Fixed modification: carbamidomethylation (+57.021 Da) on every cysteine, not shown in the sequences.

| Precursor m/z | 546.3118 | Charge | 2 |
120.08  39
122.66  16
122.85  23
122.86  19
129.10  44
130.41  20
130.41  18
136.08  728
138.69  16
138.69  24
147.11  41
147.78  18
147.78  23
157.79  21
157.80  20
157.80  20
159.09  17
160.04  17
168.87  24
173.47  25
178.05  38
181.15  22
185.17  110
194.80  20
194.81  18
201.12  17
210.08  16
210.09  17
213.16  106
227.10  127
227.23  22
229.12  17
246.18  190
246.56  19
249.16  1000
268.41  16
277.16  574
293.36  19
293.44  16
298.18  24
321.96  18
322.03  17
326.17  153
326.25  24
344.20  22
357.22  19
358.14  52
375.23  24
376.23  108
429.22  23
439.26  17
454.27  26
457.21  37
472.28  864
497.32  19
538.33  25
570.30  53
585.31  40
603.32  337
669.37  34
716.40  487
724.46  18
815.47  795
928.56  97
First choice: YLVLMPEVK
Confidence in the match: 0.99
Competing matches: nothing close
PTMs: none
Elemental formula: C52H86N10O13S
Matched intensity: 88%
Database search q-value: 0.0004
Neutral mass: 1090.609 Da
Order not shown by the fragments: none
Ions assigned: 147.11 (y1) | 246.18 (y2) | 375.23 (y3) | 472.28 (y4) | 603.32 (y5) | 716.40 (y6) | 815.47 (y7) | 928.56 (y8) | 277.16 (b2) | 376.23 (b3) | 129.10 (y1-18) | 357.22 (y3-18) | 454.27 (y4-18) | 585.31 (y5-18) | 249.16 (a2) | 185.17 (int(LV-28)) | 201.12 (int(EV-28)) | 213.16 (int(LV)) | 227.10 (int(PE)) | 229.12 (int(EV)) | 326.17 (int(PEV)) | 326.25 (int(LVL)) | 344.20 (int(VLM)) | 358.14 (int(MPE)) | 457.21 (int(MPEV)) | 136.08 (immonium Y)

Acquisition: The sample was sourced from Candidatus Kuenenia stuttgartensis. Sample conditions: run type: fraction series; strain: CSTR1; material: cell extract; extract: size exclusion fraction F4 (0.5 mL); fraction: F4. Digestion of the proteins employed trypsin. Precursors were fragmented using HCD; instrument: Orbitrap Fusion.